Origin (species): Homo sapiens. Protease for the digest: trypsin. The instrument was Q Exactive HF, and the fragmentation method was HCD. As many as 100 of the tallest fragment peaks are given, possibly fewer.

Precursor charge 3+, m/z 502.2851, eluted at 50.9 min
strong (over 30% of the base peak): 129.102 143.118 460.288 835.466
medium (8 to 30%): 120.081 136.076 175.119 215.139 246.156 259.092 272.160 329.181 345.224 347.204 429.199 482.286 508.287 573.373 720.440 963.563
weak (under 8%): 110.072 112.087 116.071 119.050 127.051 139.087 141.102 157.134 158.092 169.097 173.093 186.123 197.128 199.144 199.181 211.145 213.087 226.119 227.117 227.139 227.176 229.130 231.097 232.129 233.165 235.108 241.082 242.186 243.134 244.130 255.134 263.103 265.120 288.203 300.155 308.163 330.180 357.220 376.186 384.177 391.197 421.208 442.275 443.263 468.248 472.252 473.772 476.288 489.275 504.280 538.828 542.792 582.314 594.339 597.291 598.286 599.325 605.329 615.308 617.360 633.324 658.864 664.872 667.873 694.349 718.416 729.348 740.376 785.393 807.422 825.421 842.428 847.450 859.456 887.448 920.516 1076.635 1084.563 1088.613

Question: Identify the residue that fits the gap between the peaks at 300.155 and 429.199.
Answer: Gap of 129.044 observed, consistent with residue mass 129.043 for glutamate (E).

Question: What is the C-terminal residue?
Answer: R = arginine.

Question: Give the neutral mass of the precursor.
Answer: 1503.833 Da; that is (m/z − 1.00728) times 3.

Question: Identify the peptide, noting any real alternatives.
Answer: (+57.02)-IEEIKDFLLTAR
Certainty: highly likely, 85%
Lower-ranked matches: another sequence or form, less likely, 15%

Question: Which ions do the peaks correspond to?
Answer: 112.087 = imm(R-NH3), 120.081 = imm(F), 143.118 = a1, 158.092 = y1-NH3, 173.093 = TA internal, 175.119 = y1, 197.128 = LT-H2O internal, 199.181 = LL-CO internal, 215.139 = LT internal, 227.176 = LL internal, 229.130 = y2-NH3, 231.097 = EE-CO internal, 235.108 = DF-CO internal, 241.082 = EE-H2O internal, 242.186 = IK internal, 243.134 = EI internal, 244.130 = KD internal, 246.156 = y2, 259.092 = EE internal, 263.103 = DF internal, 272.160 = a2, 300.155 = b2, 330.180 = y3-NH3, 347.204 = y3, 376.186 = DFL internal, 391.197 = KDF internal, 429.199 = b3, 442.275 = y4-H2O, 443.263 = y4-NH3, 460.288 = y4, 473.772 = y8-NH3^2+, 482.286 = y8^2+, 504.280 = IKDF internal, 538.828 = y9^2+, 573.373 = y5, 594.339 = y10-H2O^2+, 658.864 = y11-H2O^2+, 667.873 = y11^2+, 720.440 = y6, 835.466 = y7, 963.563 = y8

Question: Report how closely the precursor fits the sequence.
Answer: A theoretical m/z of 502.2838 puts the error at +2.5 ppm.